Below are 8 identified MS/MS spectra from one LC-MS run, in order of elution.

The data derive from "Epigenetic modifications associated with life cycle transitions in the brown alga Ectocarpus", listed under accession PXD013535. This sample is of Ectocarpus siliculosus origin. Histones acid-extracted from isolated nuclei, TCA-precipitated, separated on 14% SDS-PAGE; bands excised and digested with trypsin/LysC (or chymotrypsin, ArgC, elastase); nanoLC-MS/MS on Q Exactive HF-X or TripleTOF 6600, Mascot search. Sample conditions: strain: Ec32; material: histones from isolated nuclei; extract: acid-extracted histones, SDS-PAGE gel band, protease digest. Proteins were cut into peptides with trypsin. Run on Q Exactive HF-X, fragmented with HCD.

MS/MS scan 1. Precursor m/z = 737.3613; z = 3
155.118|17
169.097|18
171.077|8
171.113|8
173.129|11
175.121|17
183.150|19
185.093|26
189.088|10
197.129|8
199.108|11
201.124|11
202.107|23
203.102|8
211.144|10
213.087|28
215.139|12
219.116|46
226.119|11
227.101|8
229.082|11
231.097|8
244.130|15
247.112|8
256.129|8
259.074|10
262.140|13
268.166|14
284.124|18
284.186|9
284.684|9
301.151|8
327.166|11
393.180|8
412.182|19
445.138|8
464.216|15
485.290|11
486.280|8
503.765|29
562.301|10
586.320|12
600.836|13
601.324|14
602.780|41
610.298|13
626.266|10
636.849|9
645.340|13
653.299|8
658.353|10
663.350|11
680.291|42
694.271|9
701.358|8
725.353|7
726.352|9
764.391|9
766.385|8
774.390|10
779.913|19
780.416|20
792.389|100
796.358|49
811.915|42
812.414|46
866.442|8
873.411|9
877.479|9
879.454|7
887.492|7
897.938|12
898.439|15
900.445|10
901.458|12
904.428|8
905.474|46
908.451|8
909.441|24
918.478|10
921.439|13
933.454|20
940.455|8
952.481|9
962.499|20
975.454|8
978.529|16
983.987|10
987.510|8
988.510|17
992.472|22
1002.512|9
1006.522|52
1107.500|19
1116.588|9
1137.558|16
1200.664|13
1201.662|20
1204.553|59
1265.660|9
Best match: RYEITEITPDAQISEAMDK (high)
Peaks accounted for: 244.130: y2-H2O+ | 262.140: y2+ | 284.124: int(PDA) | 393.180: y3+ | 412.182: int(PDAQ) | 464.216: y4+ | 503.765: b8++ | 562.301: b4+ | 602.780: y11++ | 645.340: b5-H2O+ | 653.299: y12++ | 663.350: b5+ | 680.291: y6+ | 764.391: a6+ | 792.389: b6+ | 877.479: a7+ | 900.445: b16-H2O++ | 905.474: b7+ | 921.439: y8+ | 975.454: y9-NH3+ | 978.529: a8+ | 988.510: b8-H2O+ | 992.472: y9+ | 1006.522: b8+ | 1107.500: y10+ | 1204.553: y11+

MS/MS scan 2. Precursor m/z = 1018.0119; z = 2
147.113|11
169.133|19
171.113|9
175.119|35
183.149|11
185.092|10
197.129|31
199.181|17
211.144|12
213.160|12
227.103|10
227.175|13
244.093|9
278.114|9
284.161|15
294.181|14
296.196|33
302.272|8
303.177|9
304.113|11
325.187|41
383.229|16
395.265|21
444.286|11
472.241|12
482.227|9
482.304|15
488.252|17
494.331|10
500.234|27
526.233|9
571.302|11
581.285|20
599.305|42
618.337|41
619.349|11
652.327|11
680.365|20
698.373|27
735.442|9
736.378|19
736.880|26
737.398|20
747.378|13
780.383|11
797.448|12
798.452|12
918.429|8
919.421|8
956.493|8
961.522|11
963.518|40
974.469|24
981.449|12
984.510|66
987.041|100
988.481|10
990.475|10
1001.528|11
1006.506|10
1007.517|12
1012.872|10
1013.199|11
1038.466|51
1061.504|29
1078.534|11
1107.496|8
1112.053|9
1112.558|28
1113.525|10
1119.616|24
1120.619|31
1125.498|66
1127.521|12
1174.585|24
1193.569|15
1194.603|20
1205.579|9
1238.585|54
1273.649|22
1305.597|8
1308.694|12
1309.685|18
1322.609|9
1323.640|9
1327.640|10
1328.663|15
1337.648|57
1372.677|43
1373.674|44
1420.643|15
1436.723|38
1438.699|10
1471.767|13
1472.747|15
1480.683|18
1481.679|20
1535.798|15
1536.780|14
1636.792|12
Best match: SESPVVVVLSGSM(+15.99)EPAFQR (high)
Peaks accounted for: 175.119: y1+ | 284.161: int(SPV) | 296.196: int(PVV) | 303.177: y2+ | 304.113: b3+ | 383.229: int(SPVV) | 395.265: int(PVVV) | 472.241: a5+ | 482.227: b5-H2O+ | 494.331: int(PVVVV) | 500.234: b5+ | 599.305: b6+ | 618.337: y5+ | 680.365: b7-H2O+ | 698.373: b7+ | 747.378: y6+ | 797.448: b8+ | 798.452: b8+ isotope | 974.469: y9-CH4SO+ | 981.449: y8+ | 1038.466: y9+ | 1061.504: y10-CH4SO+ | 1107.496: y10-H2O+ | 1125.498: y10+ | 1174.585: y11-CH4SO+ | 1238.585: y11+ | 1273.649: y12-CH4SO+ | 1337.648: y12+ | 1436.723: y13+ | 1535.798: y14+

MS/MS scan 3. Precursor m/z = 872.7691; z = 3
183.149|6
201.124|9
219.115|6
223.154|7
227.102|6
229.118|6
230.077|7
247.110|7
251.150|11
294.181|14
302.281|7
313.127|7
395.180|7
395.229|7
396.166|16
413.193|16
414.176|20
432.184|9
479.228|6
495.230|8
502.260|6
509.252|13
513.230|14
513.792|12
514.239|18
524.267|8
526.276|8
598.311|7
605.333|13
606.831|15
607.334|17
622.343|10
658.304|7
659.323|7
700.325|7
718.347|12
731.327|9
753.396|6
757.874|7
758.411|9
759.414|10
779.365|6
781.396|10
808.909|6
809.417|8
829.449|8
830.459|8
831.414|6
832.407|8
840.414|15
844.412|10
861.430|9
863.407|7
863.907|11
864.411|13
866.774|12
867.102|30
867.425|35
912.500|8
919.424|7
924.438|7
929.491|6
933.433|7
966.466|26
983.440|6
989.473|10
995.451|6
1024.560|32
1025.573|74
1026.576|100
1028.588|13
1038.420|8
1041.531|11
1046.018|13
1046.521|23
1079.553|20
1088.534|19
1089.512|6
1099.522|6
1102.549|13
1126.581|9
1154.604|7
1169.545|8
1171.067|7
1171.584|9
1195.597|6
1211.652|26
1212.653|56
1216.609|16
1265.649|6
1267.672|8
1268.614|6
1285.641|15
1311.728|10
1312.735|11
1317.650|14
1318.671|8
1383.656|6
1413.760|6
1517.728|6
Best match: QFHLIMDDVSITHLTFGHEFTK (high)
Peaks accounted for: 395.180: b3-H2O+ | 395.229: y3+ | 396.166: b3-NH3+ | 413.193: b3+ | 414.176: int(HEF) | 509.252: b4-NH3+ | 524.267: y4+ | 526.276: b4+ | 622.343: b5-NH3+ | 659.323: y11++ | 718.347: y6+ | 808.909: y14++ | 809.417: y14++ isotope | 866.774: precursor-H2O+++ | 867.102: precursor-NH3+++ | 867.425: b7-H2O+ | 966.466: y8+ | 983.440: b8-NH3+ | 989.473: y17++ | 1046.018: y18++ | 1046.521: y18++ isotope | 1079.553: y9+ | 1099.522: b9+ | 1102.549: y19++ | 1169.545: b10-NH3+ | 1171.067: y20++ | 1216.609: y10+ | 1317.650: y11+ | 1383.656: b12-NH3+

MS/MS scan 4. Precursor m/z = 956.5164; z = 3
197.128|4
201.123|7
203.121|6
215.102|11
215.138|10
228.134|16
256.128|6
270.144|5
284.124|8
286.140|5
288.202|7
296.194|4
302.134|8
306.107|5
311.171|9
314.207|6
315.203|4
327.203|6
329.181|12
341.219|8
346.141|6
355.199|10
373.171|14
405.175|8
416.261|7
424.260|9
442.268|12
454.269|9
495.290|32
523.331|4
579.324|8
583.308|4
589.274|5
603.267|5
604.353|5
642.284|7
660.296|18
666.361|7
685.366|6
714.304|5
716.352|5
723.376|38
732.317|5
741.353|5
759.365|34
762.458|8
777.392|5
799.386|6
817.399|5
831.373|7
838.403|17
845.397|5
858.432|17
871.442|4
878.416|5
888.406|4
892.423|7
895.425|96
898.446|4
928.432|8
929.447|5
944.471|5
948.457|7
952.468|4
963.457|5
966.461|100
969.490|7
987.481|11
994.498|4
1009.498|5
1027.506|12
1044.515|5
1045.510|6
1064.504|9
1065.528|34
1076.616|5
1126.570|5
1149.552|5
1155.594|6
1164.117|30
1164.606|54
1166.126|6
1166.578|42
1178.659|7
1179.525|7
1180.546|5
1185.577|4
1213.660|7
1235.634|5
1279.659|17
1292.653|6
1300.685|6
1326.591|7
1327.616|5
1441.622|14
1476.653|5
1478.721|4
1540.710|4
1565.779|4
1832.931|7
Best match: VQTLVPLTLNMDELSHSQVGPIPGPPK (fairly high)
Peaks accounted for: 228.134: b2+ | 311.171: b3-H2O+ | 329.181: b3+ | 341.219: y3+ | 424.260: b4-H2O+ | 442.268: b4+ | 495.290: y5+ | 523.331: b5-H2O+ | 762.458: y8+ | 1076.616: y11+ | 1155.594: y22-NH3++ | 1164.117: y22++ | 1213.660: y12+ | 1235.634: b23++ | 1300.685: y13+

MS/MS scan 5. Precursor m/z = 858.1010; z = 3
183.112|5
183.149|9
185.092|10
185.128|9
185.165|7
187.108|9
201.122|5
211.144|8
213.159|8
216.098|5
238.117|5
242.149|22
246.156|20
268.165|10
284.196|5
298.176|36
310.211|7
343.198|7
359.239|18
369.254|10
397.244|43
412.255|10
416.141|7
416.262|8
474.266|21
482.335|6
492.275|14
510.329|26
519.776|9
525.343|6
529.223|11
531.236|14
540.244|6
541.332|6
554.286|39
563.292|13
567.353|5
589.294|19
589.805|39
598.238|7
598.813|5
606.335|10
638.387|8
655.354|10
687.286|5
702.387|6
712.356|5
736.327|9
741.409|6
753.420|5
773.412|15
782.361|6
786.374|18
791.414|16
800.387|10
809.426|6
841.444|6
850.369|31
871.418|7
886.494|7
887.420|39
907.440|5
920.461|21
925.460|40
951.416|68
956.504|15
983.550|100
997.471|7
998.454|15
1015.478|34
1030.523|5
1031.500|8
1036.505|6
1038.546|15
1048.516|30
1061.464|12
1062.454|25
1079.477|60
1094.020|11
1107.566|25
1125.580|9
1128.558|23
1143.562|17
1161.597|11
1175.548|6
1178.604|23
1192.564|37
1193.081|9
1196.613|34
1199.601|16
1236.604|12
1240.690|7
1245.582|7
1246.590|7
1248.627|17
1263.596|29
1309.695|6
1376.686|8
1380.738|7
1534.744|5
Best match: SPLVIGADGDISALAIQTNM(+15.99)DDLAR (high)
Peaks accounted for: 183.112: int(IS-H2O) | 183.149: int(PL-CO) | 185.092: b2+ | 185.128: int(AL) | 185.165: int(LV-CO) | 201.122: int(IS) | 211.144: int(PL) | 213.159: int(LV) | 216.098: int(TN) | 242.149: int(IQ) | 246.156: y2+ | 298.176: b3+ | 310.211: int(PLV) | 343.198: int(IQT) | 359.239: y3+ | 397.244: b4+ | 474.266: y4+ | 482.335: a5+ | 510.329: b5+ | 531.236: y9-H2O++ | 540.244: y9++ | 567.353: b6+ | 589.294: y5+ | 638.387: b7+ | 736.327: y6+ | 753.420: b8+ | 786.374: y7-CH4SO+ | 850.369: y7+ | 887.420: y8-CH4SO+ | 907.440: b10-H2O+ | 925.460: b10+ | 951.416: y8+ | 1015.478: y9-CH4SO+ | 1038.546: b11+ | 1061.464: y9-H2O+ | 1062.454: y9-NH3+ | 1079.477: y9+ | 1107.566: b12-H2O+ | 1125.580: b12+ | 1128.558: y10-CH4SO+ | 1175.548: y10-NH3+ | 1178.604: b13-H2O+ | 1192.564: y10+ | 1196.613: b13+ | 1199.601: y11-CH4SO+ | 1245.582: y11-H2O+ | 1246.590: y11-H2O+ isotope | 1263.596: y11+ | 1309.695: b14+ | 1376.686: y12+ | 1380.738: b15+ | 1534.744: y14+

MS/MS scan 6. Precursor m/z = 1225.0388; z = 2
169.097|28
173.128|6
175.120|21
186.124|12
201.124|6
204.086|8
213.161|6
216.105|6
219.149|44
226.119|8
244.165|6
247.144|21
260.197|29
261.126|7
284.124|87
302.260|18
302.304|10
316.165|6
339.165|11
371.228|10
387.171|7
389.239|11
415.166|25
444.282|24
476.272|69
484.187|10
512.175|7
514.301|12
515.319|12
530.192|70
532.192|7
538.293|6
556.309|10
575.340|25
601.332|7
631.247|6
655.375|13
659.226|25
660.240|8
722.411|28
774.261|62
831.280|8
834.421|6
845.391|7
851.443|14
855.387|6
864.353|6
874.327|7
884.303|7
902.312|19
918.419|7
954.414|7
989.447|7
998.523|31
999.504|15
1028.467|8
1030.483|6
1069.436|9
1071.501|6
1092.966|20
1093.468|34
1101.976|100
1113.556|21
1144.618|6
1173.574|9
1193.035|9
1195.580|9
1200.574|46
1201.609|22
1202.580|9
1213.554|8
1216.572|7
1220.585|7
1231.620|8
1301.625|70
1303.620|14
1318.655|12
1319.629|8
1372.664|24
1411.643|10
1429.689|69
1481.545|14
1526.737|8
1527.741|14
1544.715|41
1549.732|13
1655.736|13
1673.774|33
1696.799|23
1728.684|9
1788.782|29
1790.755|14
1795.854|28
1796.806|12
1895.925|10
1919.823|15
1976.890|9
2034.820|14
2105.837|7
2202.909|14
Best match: FVPADMDEDGATSDFEFVSEIK (high)
Peaks accounted for: 169.097: int(PA) | 219.149: a2+ | 247.144: b2+ | 260.197: y2+ | 284.124: int(PAD) | 371.228: y3-H2O+ | 389.239: y3+ | 415.166: int(PADM) | 476.272: y4+ | 530.192: int(PADMD) | 575.340: y5+ | 722.411: y6+ | 834.421: y7-NH3+ | 851.443: y7+ | 998.523: y8+ | 1092.966: y20-H2O++ | 1093.468: y20-NH3++ | 1101.976: y20++ | 1113.556: y9+ | 1200.574: y10+ | 1301.625: y11+ | 1372.664: y12+ | 1429.689: y13+ | 1544.715: y14+ | 1655.736: y15-H2O+ | 1673.774: y15+ | 1788.782: y16+ | 1919.823: y17+ | 2034.820: y18+ | 2202.909: y20+

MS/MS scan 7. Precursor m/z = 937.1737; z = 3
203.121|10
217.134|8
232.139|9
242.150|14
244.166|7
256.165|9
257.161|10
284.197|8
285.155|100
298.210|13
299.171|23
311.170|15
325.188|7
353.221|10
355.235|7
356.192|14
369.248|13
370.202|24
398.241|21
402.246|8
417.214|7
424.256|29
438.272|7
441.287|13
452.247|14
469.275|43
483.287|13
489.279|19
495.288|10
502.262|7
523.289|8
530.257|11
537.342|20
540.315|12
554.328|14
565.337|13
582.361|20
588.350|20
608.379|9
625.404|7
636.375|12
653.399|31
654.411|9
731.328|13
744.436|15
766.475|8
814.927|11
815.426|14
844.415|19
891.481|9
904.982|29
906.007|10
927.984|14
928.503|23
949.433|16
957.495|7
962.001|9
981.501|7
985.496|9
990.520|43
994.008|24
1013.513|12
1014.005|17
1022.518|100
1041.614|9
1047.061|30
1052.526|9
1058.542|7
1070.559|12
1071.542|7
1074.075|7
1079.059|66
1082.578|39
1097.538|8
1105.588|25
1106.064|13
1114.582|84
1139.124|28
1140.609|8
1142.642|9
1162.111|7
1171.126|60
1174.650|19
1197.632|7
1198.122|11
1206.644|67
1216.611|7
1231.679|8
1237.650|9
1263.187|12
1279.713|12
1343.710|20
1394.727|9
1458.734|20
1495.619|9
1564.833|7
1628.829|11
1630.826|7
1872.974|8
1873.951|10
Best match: VGQLALAIGNPFGLDHTLTM(+15.99)GVVSGLGR (high)
Peaks accounted for: 232.139: y2+ | 242.150: int(QL) | 256.165: int(ALA) | 257.161: a3+ | 285.155: b3+ | 298.210: int(LAL) | 299.171: int(GQL) | 355.235: int(LAIG) | 356.192: int(AIGN) | 369.248: int(LALA) | 398.241: b4+ | 402.246: y4+ | 452.247: b5-NH3+ | 469.275: b5+ | 489.279: y5+ | 530.257: int(PFGLD) | 565.337: b6-NH3+ | 582.361: b6+ | 588.350: y6+ | 625.404: a7+ | 636.375: b7-NH3+ | 653.399: b7+ | 744.436: y8+ | 766.475: b8+ | 814.927: y16++ | 815.426: y16++ isotope | 891.481: y9+ | 927.984: y18-H2O++ | 985.496: y19-NH3++ | 990.520: y20-CH4SO++ | 994.008: y19++ | 1013.513: y20-H2O++ | 1014.005: y20-NH3++ | 1022.518: y20++ | 1047.061: y21-CH4SO++ | 1070.559: y21-NH3++ | 1079.059: y21++ | 1082.578: y22-CH4SO++ | 1105.588: y11+ | 1106.064: y22-NH3++ | 1114.582: y22++ | 1139.124: y23-CH4SO++ | 1162.111: y23-H2O++ | 1171.126: y23++ | 1197.632: y24-H2O++ | 1198.122: y24-NH3++ | 1206.644: y12+ | 1263.187: y25++ | 1279.713: y13-CH4SO+ | 1343.710: y13+ | 1458.734: y14+ | 1628.829: y16+ | 1872.974: y18+

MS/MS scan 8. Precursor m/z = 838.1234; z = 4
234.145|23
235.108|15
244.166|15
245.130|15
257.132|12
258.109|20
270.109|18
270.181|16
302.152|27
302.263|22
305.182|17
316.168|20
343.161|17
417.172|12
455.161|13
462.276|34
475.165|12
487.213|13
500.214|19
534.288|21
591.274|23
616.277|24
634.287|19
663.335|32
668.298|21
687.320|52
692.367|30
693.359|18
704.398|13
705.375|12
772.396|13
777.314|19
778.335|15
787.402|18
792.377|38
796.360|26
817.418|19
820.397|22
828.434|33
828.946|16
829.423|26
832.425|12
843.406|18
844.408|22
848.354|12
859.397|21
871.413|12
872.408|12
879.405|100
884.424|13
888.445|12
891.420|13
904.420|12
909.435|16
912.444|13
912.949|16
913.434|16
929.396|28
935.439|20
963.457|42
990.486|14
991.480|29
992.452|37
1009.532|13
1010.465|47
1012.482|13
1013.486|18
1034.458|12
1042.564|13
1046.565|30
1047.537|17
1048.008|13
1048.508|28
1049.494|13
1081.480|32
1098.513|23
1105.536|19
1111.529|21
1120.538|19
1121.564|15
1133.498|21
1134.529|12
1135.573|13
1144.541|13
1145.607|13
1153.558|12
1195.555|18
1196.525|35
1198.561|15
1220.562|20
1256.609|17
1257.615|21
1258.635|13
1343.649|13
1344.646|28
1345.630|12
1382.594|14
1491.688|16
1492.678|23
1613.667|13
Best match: NVEGSFPGDFTLGGNPFGSSWDAMSEETQASK (fairly high)
Peaks accounted for: 234.145: y2+ | 270.109: int(PGD) | 302.152: int(FPG) | 305.182: y3+ | 343.161: b3+ | 487.213: b5+ | 534.288: y5+ | 616.277: b6-H2O+ | 634.287: b6+ | 663.335: y6+ | 792.377: y7+ | 879.405: y8+ | 929.396: y17++ | 992.452: y9-H2O+ | 1010.465: y9+ | 1034.458: y20-H2O++ | 1081.480: y10+ | 1133.498: b11-H2O+ | 1196.525: y11+ | 1382.594: y12+ | 1492.678: b15+ | 1613.667: y15+